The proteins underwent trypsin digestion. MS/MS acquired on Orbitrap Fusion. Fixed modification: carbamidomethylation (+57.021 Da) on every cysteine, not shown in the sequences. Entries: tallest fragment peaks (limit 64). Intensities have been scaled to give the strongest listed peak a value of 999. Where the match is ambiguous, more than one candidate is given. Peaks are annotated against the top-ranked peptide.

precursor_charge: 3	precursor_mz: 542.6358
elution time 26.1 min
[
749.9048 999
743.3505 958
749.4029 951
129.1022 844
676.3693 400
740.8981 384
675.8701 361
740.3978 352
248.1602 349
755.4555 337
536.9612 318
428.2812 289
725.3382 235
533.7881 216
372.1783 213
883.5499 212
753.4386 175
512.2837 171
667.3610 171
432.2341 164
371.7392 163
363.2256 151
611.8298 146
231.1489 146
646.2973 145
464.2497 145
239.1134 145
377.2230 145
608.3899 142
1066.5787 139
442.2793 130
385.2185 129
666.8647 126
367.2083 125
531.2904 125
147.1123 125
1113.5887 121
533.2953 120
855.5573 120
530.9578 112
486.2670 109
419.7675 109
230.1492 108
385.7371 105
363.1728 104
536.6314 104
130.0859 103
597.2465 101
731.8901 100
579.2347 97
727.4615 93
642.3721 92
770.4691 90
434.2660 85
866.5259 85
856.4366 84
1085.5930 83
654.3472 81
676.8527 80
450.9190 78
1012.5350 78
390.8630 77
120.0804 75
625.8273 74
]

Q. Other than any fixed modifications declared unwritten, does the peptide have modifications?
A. No.

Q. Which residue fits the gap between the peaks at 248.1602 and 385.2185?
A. Gap 137.0583: histidine (H), residue mass 137.0589.

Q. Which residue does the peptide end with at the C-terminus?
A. K (lysine).

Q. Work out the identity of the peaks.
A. 120.08 (imm(F)), 129.10 (y1-H2O), 130.09 (y1-NH3), 147.11 (y1), 230.15 (y2-H2O), 239.11 (int TH), 248.16 (y2), 363.17 (y6-H2O^2), 367.21 (y3-H2O), 372.18 (y6^2), 377.22 (b6-NH3^2), 385.22 (y3), 385.74 (b6^2), 432.23 (int FQR), 442.28 (b7^2), 486.27 (y4), 533.79 (y9^2), 536.63 (precursor-H2O^3), 536.96 (precursor-NH3^3), 597.25 (int PCTHT), 646.30 (y5), 666.86 (y11-H2O^2), 667.36 (y11-NH3^2), 675.87 (y11^2), 676.37 (y11^2 isotope), 725.34 (y6-H2O), 731.89 (b12-NH3^2), 740.40 (b12^2), 740.90 (b12^2 isotope), 743.35 (y6), 749.40 (y12^2), 749.90 (y12^2 isotope), 753.44 (b6-NH3), 770.47 (b6), 855.56 (a7), 856.44 (y7), 866.53 (b7-NH3), 883.55 (b7), 1066.58 (y9)

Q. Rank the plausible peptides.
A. KFQRPLLPCTHTK
Assignment confidence: 99%

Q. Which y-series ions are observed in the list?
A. y1, y2, y3, y4, y5, y6, y7, y9, y11 and y12.